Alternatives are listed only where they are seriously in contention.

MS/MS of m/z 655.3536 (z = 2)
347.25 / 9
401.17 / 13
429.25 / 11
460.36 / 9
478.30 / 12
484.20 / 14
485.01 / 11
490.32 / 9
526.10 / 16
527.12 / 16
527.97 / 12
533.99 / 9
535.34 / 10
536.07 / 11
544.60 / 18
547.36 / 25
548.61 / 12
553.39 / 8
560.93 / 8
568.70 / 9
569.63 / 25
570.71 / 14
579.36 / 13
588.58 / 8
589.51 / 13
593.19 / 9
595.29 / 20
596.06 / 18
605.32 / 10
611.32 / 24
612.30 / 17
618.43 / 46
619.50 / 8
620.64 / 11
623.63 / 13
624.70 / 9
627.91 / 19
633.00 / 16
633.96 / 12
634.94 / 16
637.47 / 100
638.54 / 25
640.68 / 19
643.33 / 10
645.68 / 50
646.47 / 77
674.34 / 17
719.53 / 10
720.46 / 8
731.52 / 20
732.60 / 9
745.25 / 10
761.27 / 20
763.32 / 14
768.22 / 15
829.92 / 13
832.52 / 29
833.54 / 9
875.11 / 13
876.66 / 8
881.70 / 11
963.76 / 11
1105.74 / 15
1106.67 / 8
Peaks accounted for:
ion	m/z
y(3) +ISK	347.25
y(4) +L	460.36
y(5) +S	547.36
y(6) +A	618.43
y(7) +I	731.52
y(8) +T	832.52
y(11) +SDA	1105.74
y(11)²⁺	553.39
b(5)	478.30
b(6) +T	579.36
b(8) +IA	763.32
b(7)-H2O	674.34
p-H2O²⁺	646.47
y(6)+i	619.50
y(7)+i	732.60
y(8)+i	833.54
y(11)+i	1106.67
What it could be:
1. GFSDATIASLISK, probability 99%
Precursor mass error: +0.1 ppm
Intensity explained: 30%
Protein match: Carbamoyl phosphate synthase arginine-specific large chain (carB, P18185)
Residues: 491-503
Neutral mass: 1308.693 Da
Order taken from the database: G1-F2, S3-A5, I11-K13

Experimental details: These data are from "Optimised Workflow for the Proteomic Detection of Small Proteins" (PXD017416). Biological source: Bacillus subtilis subsp. subtilis str. 168. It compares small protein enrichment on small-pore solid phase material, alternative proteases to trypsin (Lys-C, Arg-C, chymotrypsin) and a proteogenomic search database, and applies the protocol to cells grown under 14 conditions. Conditions of this sample: strain: 168 trp+; material: cells (intracellular proteins); extract: Lys-C digest; method: LTQ Orbitrap Elite, CID. Digestion protease: trypsin. Peptides were fragmented with CID. The fragment scans are low resolution (about ±0.5 m/z).